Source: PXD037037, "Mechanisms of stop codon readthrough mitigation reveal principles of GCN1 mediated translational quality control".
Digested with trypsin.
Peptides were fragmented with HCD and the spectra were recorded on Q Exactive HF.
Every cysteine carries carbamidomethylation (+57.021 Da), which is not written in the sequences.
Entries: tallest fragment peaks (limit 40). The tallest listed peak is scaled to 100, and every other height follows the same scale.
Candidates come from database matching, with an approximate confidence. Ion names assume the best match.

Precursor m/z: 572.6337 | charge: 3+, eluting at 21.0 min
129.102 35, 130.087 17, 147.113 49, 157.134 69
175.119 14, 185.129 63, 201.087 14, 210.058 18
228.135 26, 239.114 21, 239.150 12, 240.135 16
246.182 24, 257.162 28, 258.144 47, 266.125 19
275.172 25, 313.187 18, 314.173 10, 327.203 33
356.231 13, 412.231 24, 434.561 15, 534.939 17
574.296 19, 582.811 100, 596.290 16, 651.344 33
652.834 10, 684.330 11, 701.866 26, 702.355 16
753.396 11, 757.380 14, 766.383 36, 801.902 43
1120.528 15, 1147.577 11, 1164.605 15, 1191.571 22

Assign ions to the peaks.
{"147.113": "y1 +K", "275.172": "y2 +Q", "412.231": "y3 +H", "1164.605": "y10", "582.811": "y10^2", "651.344": "y11^2 +H", "701.866": "y12^2 +T", "766.383": "y13^2 +E", "801.902": "y14^2 +A", "534.939": "y14^3", "185.129": "b2 +LA", "314.173": "b3 +E", "1120.528": "b10", "1191.571": "b11 +A", "596.290": "b11^2", "652.834": "b12^2 +I", "129.102": "y1-H2O", "130.087": "y1-NH3", "257.162": "y2-H2O", "258.144": "y2-NH3", "1147.577": "y10-NH3", "574.296": "y10-NH3^2", "757.380": "y13-H2O^2", "157.134": "a2", "201.087": "int. AE", "239.114": "int. TH", "266.125": "int. HQ"}

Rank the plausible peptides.
LAETHPDRAEAIHQK
Match confidence: 99%